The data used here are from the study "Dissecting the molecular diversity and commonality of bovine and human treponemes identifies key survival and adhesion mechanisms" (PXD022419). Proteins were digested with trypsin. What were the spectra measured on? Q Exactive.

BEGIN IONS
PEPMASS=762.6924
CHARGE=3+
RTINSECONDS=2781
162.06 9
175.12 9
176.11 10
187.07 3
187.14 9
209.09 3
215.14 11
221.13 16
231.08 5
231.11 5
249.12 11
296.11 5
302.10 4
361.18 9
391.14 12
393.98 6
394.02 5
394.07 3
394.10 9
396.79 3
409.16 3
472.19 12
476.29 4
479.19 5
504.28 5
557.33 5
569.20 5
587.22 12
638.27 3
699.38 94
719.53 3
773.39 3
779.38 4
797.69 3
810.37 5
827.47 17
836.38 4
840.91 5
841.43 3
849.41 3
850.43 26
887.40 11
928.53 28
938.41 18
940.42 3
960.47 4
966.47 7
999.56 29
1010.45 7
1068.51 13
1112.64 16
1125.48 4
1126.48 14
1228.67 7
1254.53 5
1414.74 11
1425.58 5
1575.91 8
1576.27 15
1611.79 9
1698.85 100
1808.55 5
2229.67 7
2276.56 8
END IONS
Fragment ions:
y(1) +R	175.12
y(3) +GE	361.18
y(6) +PLQ	699.38
y(7) +K	827.47
y(8) +T	928.53
y(9) +A	999.56
y(10) +L	1112.64
b(2) +FT	249.12
b(3) +C[+57.0215]	409.16
y(16)-NH3 2+	849.41
b(2)-H2O	231.11
b(3)-H2O	391.14
a(2)	221.13
int. GED	302.10
Possible identities:
1. FTC[+57.0215]YPGM[+15.9949]GEDLATKPLQGER: 0.90
Modified residues: carbamidomethylation on C3 and oxidation on M7 | Formula: C98H152N26O33S2 | Mass error: +4.2 ppm